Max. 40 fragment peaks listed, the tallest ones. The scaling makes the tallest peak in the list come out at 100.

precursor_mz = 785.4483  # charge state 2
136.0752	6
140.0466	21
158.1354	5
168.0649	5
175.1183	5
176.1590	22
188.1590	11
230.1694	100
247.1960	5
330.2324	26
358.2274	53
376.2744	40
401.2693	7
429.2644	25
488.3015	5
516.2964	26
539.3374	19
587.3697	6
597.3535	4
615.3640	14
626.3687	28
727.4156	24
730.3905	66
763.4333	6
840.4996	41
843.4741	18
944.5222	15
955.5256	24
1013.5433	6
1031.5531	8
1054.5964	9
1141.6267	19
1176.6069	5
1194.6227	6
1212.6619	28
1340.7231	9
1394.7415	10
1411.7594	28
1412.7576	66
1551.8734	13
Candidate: [TMT6plex]-QASVDLTSYK[TMT6plex]
ID confidence: 99%
Other contenders: none in contention
Monoisotopic mass: 1568.8816 Da
Mass error: +0.3 ppm
Intensity explained: 76%
Protein match: Uncharacterized protein (NEMVEDRAFT_v1g221912, A7T3R0)
Interpreted peaks:
- 230.1694: tag ion
- 730.3905: b5
- 358.2274: b1
- 840.4996: y5
- 376.2744: y1
- 1212.6619: y9
- 626.3687: y3
- 516.2964: b3
- 330.2324: a1
- 429.2644: b2
- 727.4156: y4
- 955.5256: y6
- 1141.6267: y8
- 539.3374: y2
- 843.4741: b6
- 944.5222: b7
- 615.3640: b4
- 1054.5964: y7
- 1031.5531: b8
- 401.2693: a2
- 136.0752: imm(Y)
- 1013.5433: b8-H2O
- 587.3697: a4
- 1194.6227: b9
- 1176.6069: b9-H2O
- 488.3015: a3
- 597.3535: b4-H2O

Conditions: The sample under study is from Nematostella vectensis. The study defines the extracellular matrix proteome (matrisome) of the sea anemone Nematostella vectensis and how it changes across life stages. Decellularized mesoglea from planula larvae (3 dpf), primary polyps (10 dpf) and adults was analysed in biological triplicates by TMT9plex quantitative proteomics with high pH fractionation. Sample details: material: decellularized mesoglea (extracellular matrix). The enzyme used for digestion was trypsin. Note that the instrument was Q Exactive.